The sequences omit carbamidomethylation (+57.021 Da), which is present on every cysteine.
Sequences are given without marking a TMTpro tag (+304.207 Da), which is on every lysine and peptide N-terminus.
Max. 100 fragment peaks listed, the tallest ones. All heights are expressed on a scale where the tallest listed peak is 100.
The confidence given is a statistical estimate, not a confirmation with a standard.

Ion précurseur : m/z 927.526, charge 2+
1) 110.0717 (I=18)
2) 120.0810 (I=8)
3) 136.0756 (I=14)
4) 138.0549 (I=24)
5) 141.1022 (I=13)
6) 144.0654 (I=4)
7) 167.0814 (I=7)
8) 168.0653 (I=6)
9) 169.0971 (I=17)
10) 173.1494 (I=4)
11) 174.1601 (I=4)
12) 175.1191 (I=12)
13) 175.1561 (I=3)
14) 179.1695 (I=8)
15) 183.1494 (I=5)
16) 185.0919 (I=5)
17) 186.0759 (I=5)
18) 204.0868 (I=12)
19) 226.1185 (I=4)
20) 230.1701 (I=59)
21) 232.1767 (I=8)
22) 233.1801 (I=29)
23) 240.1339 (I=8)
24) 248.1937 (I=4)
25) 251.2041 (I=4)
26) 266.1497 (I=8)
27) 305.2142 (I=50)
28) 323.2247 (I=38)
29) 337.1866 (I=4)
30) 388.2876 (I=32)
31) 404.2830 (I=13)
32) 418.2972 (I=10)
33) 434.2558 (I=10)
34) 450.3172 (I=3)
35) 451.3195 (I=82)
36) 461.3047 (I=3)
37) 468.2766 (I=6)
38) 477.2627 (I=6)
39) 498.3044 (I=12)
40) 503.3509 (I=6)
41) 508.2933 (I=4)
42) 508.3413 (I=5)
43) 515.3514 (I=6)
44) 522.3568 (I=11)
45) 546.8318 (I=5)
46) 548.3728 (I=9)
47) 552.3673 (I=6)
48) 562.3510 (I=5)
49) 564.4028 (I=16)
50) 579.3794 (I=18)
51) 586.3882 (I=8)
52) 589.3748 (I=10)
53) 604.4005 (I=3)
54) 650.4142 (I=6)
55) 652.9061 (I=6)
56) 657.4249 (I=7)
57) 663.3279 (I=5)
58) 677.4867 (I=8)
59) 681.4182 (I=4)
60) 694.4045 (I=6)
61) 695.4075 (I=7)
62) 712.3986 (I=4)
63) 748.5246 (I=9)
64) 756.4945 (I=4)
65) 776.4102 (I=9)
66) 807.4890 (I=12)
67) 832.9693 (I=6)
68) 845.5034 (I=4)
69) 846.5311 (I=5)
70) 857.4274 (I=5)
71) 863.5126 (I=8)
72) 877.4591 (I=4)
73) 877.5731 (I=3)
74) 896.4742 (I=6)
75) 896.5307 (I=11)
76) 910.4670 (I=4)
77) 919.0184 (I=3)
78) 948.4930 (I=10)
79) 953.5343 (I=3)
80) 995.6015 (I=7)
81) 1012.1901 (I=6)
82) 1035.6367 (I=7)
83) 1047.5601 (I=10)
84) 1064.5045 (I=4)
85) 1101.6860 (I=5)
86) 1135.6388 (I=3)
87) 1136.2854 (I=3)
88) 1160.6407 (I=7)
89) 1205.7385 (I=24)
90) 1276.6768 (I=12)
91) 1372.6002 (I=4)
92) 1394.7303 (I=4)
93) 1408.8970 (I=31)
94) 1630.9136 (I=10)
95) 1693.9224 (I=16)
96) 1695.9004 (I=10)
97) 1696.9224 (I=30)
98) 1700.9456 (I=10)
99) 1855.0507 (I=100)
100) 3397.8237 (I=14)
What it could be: {"GDEGITAVLDQK": 0.99}
Theoretical neutral mass: 1853.0391 Da
Species: Python bivittatus
Residues whose order the peaks leave open: G1-D2, E3-G4
Annotation:
305.2142	cleaved tag
451.3195	y1
477.2627	b2
562.3510	y2-NH3
579.3794	y2
663.3279	b4
694.4045	y3
776.4102	b5
807.4890	y4
877.4591	b6
919.0184	parent-NH3++
948.4930	b7
1047.5601	b8
1160.6407	b9

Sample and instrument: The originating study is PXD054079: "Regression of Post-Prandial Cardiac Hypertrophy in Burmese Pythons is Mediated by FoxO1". The sample derives from Python bivittatus. Sample details: material: heart ventricle tissue; mixed: pooled feeding timepoints (TMT multiplex). Protein cleavage by trypsin. Mass spectrometer: Q Exactive HF-X. Fragment m/z values are singly charged equivalents where a charge could be assigned, and as recorded otherwise.